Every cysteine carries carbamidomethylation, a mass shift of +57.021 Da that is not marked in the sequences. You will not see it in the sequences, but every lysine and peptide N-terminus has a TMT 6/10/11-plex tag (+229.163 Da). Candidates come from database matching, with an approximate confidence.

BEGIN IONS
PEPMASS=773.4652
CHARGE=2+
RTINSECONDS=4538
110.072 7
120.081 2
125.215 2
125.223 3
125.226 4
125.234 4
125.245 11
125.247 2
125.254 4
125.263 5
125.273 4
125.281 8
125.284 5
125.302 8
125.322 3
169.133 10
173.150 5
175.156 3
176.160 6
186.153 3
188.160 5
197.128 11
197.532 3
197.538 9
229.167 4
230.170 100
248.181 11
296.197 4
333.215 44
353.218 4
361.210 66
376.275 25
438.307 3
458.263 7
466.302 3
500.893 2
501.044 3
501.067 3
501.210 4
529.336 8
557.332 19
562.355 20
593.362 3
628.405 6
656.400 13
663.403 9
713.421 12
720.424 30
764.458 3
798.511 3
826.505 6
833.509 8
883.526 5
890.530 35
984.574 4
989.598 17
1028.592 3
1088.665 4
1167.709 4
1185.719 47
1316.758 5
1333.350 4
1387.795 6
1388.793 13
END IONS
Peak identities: 230.170 is tag ion; 361.210 is b1; 1185.719 is y9; 333.215 is a1; 890.530 is y6; 720.424 is y4; 376.275 is y1; 562.355 is y2; 557.332 is b3; 989.598 is y7; 656.400 is b4; 713.421 is b5; 197.128 is internal PV; 169.133 is internal PV-CO; 663.403 is y3; 833.509 is y5; 529.336 is a3; 458.263 is b2; 826.505 is b6; 628.405 is a4; 883.526 is b7; 353.218 is internal PVVG; 1088.665 is y8; 984.574 is b8; 1167.709 is y9-H2O; 296.197 is internal PVV; 798.511 is a6; 466.302 is internal PVVGL; 764.458 is precursor-H2O++; 593.362 is y9++
Top candidate: MPVVGLGTWK (0.99)
Calculated mass: 1544.9155 Da
Intensity explained: 76%
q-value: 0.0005
Order not shown by the fragments: none

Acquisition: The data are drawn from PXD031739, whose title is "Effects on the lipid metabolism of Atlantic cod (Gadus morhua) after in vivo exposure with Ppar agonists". Sample from Gadus morhua. The sample: material: liver. Protease: trypsin. Data were collected with HCD fragmentation on Q Exactive.